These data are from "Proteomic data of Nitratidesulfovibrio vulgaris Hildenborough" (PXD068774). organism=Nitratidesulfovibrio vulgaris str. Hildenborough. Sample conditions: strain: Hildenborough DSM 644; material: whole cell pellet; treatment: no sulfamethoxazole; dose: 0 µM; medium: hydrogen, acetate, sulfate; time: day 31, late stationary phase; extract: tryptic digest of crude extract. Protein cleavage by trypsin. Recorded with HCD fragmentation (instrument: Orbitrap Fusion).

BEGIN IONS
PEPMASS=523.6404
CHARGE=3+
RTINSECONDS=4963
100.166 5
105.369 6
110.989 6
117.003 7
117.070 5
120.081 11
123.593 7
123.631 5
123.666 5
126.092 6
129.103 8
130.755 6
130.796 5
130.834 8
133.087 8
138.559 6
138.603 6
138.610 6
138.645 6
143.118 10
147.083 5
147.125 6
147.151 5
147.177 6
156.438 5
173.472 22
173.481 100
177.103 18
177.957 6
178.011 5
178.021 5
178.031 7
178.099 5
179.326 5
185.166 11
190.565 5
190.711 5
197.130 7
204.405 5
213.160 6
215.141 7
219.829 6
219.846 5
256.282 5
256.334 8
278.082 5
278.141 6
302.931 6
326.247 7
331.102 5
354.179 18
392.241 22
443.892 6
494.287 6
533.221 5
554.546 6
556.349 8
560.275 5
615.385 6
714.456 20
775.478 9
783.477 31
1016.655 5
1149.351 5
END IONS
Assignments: 129.103 -> y1-H2O, 185.166 -> a2, 213.160 -> b2, 326.247 -> b3, 392.241 -> y8 2+, 615.385 -> y6, 783.477 -> y8
Best candidate: VILMSEIPANAVLAK (strong)
PTMs: none | Elemental formula: C71H125N17O20S | Bond coverage: 4 of 14 | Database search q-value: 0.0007 | Species: Nitratidesulfovibrio vulgaris | Neutral mass: 1567.899 Da | Stretches of unproven order: V1-I2, M4-I7, P8-A9, N10-K15